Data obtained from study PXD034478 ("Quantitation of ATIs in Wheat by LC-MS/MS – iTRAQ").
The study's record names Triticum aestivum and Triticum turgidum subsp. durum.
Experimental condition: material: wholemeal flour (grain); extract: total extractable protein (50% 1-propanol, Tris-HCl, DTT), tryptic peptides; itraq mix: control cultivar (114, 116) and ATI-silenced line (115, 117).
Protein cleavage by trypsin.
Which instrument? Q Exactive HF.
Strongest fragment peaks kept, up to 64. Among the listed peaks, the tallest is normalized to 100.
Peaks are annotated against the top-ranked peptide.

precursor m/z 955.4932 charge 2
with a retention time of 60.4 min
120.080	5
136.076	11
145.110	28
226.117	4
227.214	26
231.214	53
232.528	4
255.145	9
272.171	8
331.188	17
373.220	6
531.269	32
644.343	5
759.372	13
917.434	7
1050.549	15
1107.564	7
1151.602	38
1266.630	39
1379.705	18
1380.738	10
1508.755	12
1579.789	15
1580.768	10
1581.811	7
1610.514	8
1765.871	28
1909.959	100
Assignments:
272.171,y2 +PR
373.220,y3 +T
1050.549,y10
1151.602,y11 +T
1266.630,y12 +D
1379.705,y13 +L
1508.755,y14 +E
1579.789,y15 +A
331.188,b1 +(itraq4)-W
531.269,b3 +AE
644.343,b4 +L
759.372,b5 +D
917.434,b7 +TG
255.145,y2-NH3
1909.959,precursor
120.080,imm(F)
145.110,tag ion
Top candidate: (itraq4)-WAELDTGSTTIAFTPR (prob. 0.99)
Mods: an iTRAQ 4-plex tag on the N-terminus
Calculated mass: 1908.9703 Da
Precursor mass error: +0.8 ppm
Intensity explained: 69%
Bonds covered: 9 of 15
Precursor neutral mass: 1908.972 Da
Order not shown by the fragments: S8-F13, P15-R16